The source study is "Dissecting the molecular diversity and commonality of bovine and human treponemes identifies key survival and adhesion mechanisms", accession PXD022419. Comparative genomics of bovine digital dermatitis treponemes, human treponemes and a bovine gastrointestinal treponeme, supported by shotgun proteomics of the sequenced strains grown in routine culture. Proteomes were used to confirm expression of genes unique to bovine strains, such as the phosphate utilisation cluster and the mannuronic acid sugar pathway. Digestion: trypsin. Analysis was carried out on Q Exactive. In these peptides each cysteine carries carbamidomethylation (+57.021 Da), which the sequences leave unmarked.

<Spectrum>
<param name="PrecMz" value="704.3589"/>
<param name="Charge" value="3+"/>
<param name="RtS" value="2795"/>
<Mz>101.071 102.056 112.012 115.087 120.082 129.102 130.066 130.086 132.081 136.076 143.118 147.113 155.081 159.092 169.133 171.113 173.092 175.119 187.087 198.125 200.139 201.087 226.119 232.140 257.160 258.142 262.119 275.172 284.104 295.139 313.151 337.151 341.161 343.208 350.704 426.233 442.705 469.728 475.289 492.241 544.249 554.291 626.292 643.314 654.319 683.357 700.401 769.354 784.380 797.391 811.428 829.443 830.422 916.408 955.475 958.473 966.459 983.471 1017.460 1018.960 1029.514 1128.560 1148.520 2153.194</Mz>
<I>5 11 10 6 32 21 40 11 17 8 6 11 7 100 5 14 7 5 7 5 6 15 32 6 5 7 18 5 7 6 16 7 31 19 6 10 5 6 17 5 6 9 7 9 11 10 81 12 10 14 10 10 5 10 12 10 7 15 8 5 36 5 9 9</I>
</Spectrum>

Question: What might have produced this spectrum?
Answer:
- WNKDVPGWVAEEPQSLQK	secure, 99%

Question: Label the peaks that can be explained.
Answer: {"101.07": "imm(Q)", "102.06": "imm(E)", "129.10": "y1-H2O", "130.09": "y1-NH3", "143.12": "int. VA-CO", "147.11": "y1", "155.08": "int. PG", "159.09": "imm(W)", "171.11": "int. VA", "173.09": "int. AE-CO", "198.13": "int. PQ-CO", "201.09": "int. AE", "226.12": "int. PQ", "257.16": "y2-H2O", "258.14": "y2-NH3", "275.17": "y2", "284.10": "b2-NH3", "295.14": "int. PQS-H2O", "313.15": "int. PQS", "341.16": "int. PGW", "350.70": "y6^2", "426.23": "int. PQSL", "475.29": "y4", "492.24": "b8^2", "544.25": "b4", "554.29": "int. PQSLQ", "626.29": "b5-NH3", "643.31": "b5", "700.40": "y6", "797.39": "b7", "811.43": "y7-H2O", "829.44": "y7", "955.48": "a8", "958.47": "y8", "966.46": "b8-NH3", "983.47": "b8", "1029.51": "y9"}

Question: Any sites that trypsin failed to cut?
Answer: Missed cleavage count: 1; located after K3.

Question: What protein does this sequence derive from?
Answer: Lipoprotein (TPE_2711, S6A292, Treponema pedis), residues 49 to 66.

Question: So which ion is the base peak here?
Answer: It is imm(W) at m/z 159.092: the immonium ion of tryptophan.